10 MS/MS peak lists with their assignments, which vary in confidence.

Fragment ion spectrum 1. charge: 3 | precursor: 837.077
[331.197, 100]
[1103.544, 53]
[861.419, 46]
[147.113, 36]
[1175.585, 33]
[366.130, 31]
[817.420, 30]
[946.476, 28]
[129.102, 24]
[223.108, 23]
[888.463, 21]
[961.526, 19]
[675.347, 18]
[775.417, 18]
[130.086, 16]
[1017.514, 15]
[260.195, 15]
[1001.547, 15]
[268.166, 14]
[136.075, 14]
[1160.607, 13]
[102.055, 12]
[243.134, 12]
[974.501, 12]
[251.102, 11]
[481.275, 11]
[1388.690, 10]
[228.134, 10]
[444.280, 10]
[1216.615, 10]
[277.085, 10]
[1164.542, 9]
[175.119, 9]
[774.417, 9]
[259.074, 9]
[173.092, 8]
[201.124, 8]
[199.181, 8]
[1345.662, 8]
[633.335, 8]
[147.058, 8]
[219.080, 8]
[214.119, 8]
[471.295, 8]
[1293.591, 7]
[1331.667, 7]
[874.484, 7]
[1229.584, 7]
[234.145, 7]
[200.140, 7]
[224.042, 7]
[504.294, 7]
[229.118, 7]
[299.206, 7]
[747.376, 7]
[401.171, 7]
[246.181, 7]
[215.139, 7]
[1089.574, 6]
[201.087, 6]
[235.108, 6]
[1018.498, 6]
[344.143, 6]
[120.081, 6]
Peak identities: 147.11 = y1 +K | 260.20 = y2 +L | 817.42 = y7 | 946.48 = y8 +E | 1017.51 = y9 +A | 1164.54 = y10 +M(+15.99) | 1293.59 = y11 +E | 504.29 = b4 | 633.34 = b5 +E | 747.38 = b6 +N | 861.42 = b7 +N | 974.50 = b8 +I | 1103.54 = b9 +E | 1216.62 = b10 +I | 1345.66 = b11 +E | 129.10 = y1-H2O | 130.09 = y1-NH3 | 1229.58 = y11-CH4SO | 102.06 = imm. E | 136.08 = imm. Y
Candidate peptides:
* RYLAENNIEIEM(+15.99)AEGDE(+14.02)ELLK - 35%
* RYLAENNIEIEM(+15.99)AEGDEE(+14.02)LLK - 35%
* RYLAENNIEIEM(+15.99)AEGD(+14.02)EELLK - 20%
Localization is not certain.

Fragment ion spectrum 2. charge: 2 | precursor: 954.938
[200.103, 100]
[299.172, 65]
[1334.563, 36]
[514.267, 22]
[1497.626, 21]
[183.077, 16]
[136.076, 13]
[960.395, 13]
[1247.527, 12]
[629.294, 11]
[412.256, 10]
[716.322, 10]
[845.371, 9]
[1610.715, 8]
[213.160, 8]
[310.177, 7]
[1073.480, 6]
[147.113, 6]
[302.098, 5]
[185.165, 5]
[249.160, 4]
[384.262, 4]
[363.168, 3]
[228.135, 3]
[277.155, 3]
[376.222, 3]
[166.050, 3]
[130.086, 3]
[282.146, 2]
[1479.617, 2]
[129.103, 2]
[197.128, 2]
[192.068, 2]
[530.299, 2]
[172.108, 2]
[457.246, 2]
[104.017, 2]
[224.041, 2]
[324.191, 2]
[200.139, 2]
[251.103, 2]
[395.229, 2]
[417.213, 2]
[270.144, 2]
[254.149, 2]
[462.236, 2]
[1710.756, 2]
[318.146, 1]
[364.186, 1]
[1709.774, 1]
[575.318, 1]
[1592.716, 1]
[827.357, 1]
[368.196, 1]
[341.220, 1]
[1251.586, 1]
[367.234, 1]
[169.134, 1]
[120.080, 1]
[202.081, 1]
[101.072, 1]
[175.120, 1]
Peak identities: 147.11 = y1 +K | 310.18 = y2 +Y | 457.25 = y3 +F | 514.27 = y4 +G | 629.29 = y5 +N[+0.9840] | 716.32 = y6 +S | 845.37 = y7 +E | 960.40 = y8 +D | 1073.48 = y9 +I | 1247.53 = y10 +C[+71.0371] | 1334.56 = y11 +S | 1497.63 = y12 +Y | 1610.72 = y13 +L | 1709.77 = y14 +V | 200.10 = b2 +AQ | 299.17 = b3 +V | 412.26 = b4 +L | 575.32 = b5 +Y | 129.10 = y1-H2O | 130.09 = y1-NH3 | 827.36 = y7-H2O | 1479.62 = y12-H2O | 183.08 = b2-NH3 | 282.15 = b3-NH3 | 395.23 = b4-NH3 | 172.11 = a2 | 384.26 = a4 | 185.17 = VL-CO internal | 200.14 = QV-CO internal | 213.16 = VL internal | 228.14 = QV internal | 249.16 = LY-CO internal | 251.10 = YS internal | 277.16 = LY internal | 341.22 = QVL internal | 364.19 = LYS internal | 376.22 = VLY internal | 101.07 = imm. Q | 120.08 = imm. F | 136.08 = imm. Y
Candidate peptides:
* AQVLYSC[+71.0371]IDESN[+0.9840]GFYK - 90%

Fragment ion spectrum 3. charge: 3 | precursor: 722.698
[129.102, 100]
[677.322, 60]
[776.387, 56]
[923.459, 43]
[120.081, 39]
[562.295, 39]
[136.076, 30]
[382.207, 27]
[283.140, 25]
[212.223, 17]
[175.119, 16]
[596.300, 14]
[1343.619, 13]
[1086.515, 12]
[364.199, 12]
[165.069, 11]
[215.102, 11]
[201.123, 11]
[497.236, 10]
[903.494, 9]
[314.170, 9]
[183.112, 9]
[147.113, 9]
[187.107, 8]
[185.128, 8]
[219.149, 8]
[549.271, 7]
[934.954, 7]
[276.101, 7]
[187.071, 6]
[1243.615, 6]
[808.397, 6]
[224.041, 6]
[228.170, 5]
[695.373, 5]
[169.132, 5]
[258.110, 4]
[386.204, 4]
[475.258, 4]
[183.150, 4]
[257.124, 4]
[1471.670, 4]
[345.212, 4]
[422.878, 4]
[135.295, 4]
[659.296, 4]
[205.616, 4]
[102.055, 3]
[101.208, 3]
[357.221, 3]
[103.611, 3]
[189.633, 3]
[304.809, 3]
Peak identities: 175.12 = y1 +R | 475.26 = y4 +NSV | 562.30 = y5 +S | 677.32 = y6 +D | 776.39 = y7 +V | 923.46 = y8 +F | 1086.52 = y9 +Y | 1343.62 = y12 +GEA | 283.14 = b3 +GN(-17.03)K | 382.21 = b4 +V | 497.24 = b5 +D | 596.30 = b6 +V | 695.37 = b7 +V | 1243.62 = b12 | 364.20 = b4-H2O | 187.07 = GE internal | 187.11 = SV internal | 215.10 = VD internal | 228.17 = KV internal | 314.17 = VDV internal | 386.20 = KGEA internal | 102.06 = imm. E | 120.08 = imm. F | 136.08 = imm. Y
Candidate peptides:
* GN(-17.03)KVDVVKGEAYFVDSNSVR - 70%

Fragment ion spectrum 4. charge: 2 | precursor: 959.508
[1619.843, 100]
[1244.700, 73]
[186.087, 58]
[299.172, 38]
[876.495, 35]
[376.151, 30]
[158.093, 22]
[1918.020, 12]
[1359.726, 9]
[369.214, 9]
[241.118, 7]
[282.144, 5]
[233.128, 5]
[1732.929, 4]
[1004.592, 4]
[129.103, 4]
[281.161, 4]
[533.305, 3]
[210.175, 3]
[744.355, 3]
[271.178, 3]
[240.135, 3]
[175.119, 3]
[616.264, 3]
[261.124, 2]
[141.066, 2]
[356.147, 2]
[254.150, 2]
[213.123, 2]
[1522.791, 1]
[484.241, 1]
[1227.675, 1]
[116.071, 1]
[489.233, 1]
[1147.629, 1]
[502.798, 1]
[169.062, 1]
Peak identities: 175.12 = y1 +R | 533.31 = y5 | 876.50 = y8 +PFV | 1004.59 = y9 +K | 502.80 = y9 2+ | 1244.70 = y11 +PE(+14.02) | 1359.73 = y12 +D | 1522.79 = y13 +Y | 1619.84 = y14 +P | 1732.93 = y15 +I | 186.09 = b2 +NA | 299.17 = b3 +I | 1227.68 = y11-NH3 | 169.06 = b2-NH3 | 281.16 = b3-H2O | 282.14 = b3-NH3 | 158.09 = a2 | 271.18 = a3 | 1918.02 = precursor | 213.12 = PE(+14.02)-CO internal | 233.13 = PY-CO internal | 241.12 = PE(+14.02) internal | 261.12 = PY internal | 356.15 = DPE(+14.02) internal | 369.21 = PE(+14.02)K internal | 376.15 = PYD internal | 484.24 = DPE(+14.02)K internal | 489.23 = IPYD internal | 616.26 = PYDPE(+14.02) internal | 744.36 = PYDPE(+14.02)K internal
Candidate peptides:
* NAIPYDPE(+14.02)KPFVTSGIR - 90%
Chemical formula: C88H136N22O26; Theoretical neutral mass: 1916.9996 Da

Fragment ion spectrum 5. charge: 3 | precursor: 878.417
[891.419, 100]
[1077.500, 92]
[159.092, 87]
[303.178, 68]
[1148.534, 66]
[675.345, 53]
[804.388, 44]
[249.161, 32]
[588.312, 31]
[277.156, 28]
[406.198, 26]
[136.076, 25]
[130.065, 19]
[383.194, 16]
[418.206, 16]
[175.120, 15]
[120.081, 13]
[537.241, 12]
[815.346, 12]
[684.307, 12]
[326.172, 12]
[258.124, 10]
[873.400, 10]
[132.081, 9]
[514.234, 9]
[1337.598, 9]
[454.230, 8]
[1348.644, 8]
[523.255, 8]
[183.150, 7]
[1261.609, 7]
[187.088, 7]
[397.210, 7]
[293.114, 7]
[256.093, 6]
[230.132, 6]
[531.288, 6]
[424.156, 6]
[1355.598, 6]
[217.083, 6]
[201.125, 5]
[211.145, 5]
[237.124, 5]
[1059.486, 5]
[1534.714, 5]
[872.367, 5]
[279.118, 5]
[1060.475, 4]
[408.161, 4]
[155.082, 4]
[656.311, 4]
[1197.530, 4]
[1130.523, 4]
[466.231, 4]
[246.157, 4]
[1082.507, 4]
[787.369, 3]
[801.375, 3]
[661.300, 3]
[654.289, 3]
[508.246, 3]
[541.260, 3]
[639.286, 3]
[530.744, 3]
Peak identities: 175.12 = y1 +R | 246.16 = y2 +A | 303.18 = y3 +G | 418.21 = y4 +D | 531.29 = y5 +L | 588.31 = y6 +G | 675.35 = y7 +S | 804.39 = y8 +E | 891.42 = y9 +S | 1077.50 = y10 +W | 1148.53 = y11 +A | 1261.61 = y12 +I | 1348.64 = y13 +S | 1534.71 = y15 +DA | 277.16 = b2 +LY | 406.20 = b3 +E | 537.24 = b4 +M | 684.31 = b5 +F | 815.35 = b6 +M | 872.37 = b7 +G | 873.40 = y9-H2O | 1059.49 = y10-H2O | 1060.48 = y10-NH3 | 530.74 = y10-NH3 2+ | 1130.52 = y11-H2O | 249.16 = a2 | 656.31 = a5 | 201.13 = SI internal | 217.08 = SE internal | 258.12 = AW internal | 279.12 = MF internal | 293.11 = YE internal | 408.16 = EMF internal | 424.16 = YEM internal | 120.08 = imm. F | 136.08 = imm. Y | 159.09 = imm. W
Candidate peptides:
* LYEMFMGP(+15.99)LDASIAWSESGLDGAR selected as M+1 - 85%
Chemical formula: C116H174N28O38S2; Theoretical neutral mass: 2631.1985 Da

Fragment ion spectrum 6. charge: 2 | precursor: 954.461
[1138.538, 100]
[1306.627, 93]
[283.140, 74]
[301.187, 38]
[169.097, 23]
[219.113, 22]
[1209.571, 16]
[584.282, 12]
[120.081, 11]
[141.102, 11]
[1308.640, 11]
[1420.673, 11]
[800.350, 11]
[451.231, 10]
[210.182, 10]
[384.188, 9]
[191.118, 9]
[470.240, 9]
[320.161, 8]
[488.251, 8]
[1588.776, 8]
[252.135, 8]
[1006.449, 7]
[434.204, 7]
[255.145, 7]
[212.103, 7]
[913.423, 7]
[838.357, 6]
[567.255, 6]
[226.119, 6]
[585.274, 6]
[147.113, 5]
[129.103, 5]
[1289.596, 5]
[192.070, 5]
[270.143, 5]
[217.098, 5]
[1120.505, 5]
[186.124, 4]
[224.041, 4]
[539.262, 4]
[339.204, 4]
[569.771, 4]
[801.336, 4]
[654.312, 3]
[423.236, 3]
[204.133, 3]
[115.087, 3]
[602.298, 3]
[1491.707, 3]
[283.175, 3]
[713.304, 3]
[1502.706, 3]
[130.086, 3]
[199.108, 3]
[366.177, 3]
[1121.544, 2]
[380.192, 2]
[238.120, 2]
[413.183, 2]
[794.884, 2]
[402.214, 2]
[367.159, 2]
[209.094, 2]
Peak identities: 147.11 = y1 +K | 204.13 = y2 +G | 301.19 = y3 +P | 713.30 = y7 | 800.35 = y8 +S | 913.42 = y9 +L | 1138.54 = y11 +PQ | 569.77 = y11 2+ | 1209.57 = y12 +A | 1306.63 = y13 +P | 1420.67 = y14 +N | 1491.71 = y15 +A | 1588.78 = y16 +P | 794.88 = y16 2+ | 219.11 = b2 +FA | 320.16 = b3 +T | 488.25 = b5 +PA | 602.30 = b6 +N | 129.10 = y1-H2O | 130.09 = y1-NH3 | 186.12 = y2-H2O | 283.18 = y3-H2O | 1289.60 = y13-NH3 | 470.24 = b5-H2O | 584.28 = b6-H2O | 585.27 = b6-NH3 | 191.12 = a2 | 141.10 = PA-CO internal | 169.10 = PA internal | 199.11 = TP internal | 212.10 = NP internal | 226.12 = PQ internal | 252.14 = ATP-H2O internal | 270.14 = ATP internal | 283.14 = PAN internal | 339.20 = PQL internal | 380.19 = PANP internal | 384.19 = TPAN internal | 451.23 = PANPA internal | 120.08 = imm. F
Candidate peptides:
* FATPANPAPQLSEN(-17.03)GEPGK - 70%

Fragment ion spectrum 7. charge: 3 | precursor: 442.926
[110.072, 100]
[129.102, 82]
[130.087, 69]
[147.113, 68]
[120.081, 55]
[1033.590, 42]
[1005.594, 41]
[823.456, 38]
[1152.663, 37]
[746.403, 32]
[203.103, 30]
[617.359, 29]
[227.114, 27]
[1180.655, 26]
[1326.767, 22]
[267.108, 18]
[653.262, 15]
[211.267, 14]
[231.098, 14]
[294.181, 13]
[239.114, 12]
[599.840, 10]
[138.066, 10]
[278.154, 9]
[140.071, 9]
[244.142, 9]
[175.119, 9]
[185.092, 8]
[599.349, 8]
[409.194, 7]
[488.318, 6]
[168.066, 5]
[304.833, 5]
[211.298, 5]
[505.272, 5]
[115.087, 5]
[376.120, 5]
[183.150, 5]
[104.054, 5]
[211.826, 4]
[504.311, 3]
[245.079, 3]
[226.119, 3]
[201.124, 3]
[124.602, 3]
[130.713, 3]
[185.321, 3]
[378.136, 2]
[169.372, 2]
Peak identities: 147.11 = y1 +K | 294.18 = y2 +F | 504.31 = y4 +PL | 244.14 = b2 +SR | 823.46 = b7 | 1033.59 = b9 +PL | 1180.66 = b10 +F | 129.10 = y1-H2O | 130.09 = y1-NH3 | 227.11 = b2-NH3 | 1005.59 = a9 | 1152.66 = a10 | 1326.77 = precursor | 120.08 = imm. F
Candidate peptides:
* SRPTRPQPLFK - 40%

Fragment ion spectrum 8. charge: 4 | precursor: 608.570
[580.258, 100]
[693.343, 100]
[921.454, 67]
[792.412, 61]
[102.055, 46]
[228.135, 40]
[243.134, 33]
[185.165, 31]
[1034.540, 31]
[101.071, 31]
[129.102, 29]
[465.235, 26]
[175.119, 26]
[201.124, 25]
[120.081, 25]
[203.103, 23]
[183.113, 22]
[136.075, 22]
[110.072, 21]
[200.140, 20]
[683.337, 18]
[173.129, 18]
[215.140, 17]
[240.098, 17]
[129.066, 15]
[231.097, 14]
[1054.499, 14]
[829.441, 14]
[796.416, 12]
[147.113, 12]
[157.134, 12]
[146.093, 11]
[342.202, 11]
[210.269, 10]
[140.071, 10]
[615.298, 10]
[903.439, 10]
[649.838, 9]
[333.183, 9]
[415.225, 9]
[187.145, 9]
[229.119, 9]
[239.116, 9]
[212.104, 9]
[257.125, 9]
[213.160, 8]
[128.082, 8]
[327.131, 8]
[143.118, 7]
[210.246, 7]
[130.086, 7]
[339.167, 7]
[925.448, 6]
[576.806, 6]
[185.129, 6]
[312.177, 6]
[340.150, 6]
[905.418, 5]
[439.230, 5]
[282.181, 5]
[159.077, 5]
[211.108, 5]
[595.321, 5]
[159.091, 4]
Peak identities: 175.12 = y1 +R | 312.18 = y2 +H | 465.24 = y3 +H(+15.99) | 580.26 = y4 +D | 693.34 = y5 +I | 792.41 = y6 +V | 921.45 = y7 +E | 1034.54 = y8 +L | 257.13 = b2 +QQ | 649.84 = b11 2+ | 903.44 = y7-H2O | 239.12 = b2-H2O | 240.10 = b2-NH3 | 327.13 = b3-NH3 | 439.23 = b4-H2O | 683.34 = b6-NH3 | 796.42 = b7-NH3 | 1054.50 = b9-NH3 | 576.81 = b10-H2O 2+ | 101.07 = a1 | 173.13 = SI-CO internal | 183.11 = SI-H2O internal | 185.17 = VL-CO internal | 200.14 = VQ-CO internal | 201.12 = SI internal | 213.16 = VL internal | 215.14 = IE-CO internal | 228.14 = VQ internal | 229.12 = DI internal | 243.13 = IE internal | 342.20 = VLE internal | 102.06 = imm. E | 110.07 = imm. H
Candidate peptides:
* QQSIKDIEEVQVLEVIDH(+15.99)HR - 70%
* QQSIKDIEEVQVLEVIDHH(+15.99)R - 5%
Localization is not certain.

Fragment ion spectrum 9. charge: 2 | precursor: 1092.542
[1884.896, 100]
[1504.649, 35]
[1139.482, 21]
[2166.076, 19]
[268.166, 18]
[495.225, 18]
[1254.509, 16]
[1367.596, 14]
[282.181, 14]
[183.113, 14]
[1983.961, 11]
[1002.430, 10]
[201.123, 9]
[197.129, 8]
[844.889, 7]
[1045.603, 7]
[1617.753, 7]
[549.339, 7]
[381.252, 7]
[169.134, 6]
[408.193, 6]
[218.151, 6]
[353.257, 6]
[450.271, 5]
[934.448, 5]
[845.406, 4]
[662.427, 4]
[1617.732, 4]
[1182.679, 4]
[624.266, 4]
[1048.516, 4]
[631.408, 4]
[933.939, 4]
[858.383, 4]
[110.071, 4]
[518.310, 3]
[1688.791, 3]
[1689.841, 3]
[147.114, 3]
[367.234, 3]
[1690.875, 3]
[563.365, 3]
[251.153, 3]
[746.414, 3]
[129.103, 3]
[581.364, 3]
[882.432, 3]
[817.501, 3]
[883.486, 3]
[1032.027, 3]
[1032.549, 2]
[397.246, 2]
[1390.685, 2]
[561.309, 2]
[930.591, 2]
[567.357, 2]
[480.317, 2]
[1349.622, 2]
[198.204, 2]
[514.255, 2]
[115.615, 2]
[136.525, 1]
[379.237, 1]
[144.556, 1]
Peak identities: no ion series assigned
Candidate peptides: none found

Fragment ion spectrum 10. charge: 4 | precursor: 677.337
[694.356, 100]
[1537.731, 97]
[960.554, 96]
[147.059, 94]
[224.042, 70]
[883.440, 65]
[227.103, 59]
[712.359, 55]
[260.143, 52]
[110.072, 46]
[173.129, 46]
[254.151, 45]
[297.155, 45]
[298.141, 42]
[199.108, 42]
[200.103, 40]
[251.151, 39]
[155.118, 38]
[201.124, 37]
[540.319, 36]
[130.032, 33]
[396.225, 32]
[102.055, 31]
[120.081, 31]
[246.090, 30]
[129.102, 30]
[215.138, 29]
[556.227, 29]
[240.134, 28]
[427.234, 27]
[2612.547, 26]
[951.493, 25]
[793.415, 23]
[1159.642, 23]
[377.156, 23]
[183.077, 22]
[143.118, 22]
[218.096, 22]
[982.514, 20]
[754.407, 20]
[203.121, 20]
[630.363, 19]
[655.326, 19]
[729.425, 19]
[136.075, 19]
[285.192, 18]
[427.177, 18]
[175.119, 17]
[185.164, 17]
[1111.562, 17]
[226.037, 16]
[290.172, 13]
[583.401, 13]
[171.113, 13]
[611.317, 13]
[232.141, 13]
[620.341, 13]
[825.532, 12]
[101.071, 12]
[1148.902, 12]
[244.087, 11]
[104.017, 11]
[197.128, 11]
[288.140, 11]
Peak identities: 290.17 = y2 +E[+14.0157]K | 427.23 = y3 +H | 540.32 = y4 +I | 754.41 = y6 +VD | 883.44 = y7 +E | 982.51 = y8 +V | 1111.56 = y9 +E | 1537.73 = y13 | 251.15 = b2 +IH | 611.32 = b6 | 712.36 = b7 +T | 129.10 = y1-H2O | 297.16 = b6-H2O 2+ | 694.36 = b7-H2O | 793.42 = b8-H2O | 298.14 = PEA internal | 556.23 = PEAEE internal | 102.06 = imm. E | 110.07 = imm. H
Candidate peptides:
* IHTSTATVAC[+71.0371]LPEAEEVEVDIHE[+14.0157]K - 40%

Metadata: Organism of origin: Bacillus subtilis subsp. subtilis str. 168. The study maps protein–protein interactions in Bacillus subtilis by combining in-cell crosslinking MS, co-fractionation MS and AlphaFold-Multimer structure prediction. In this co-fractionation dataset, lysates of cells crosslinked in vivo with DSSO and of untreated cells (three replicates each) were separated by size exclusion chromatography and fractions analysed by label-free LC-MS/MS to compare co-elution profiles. Digestion: trypsin. Instrument used: Q Exactive.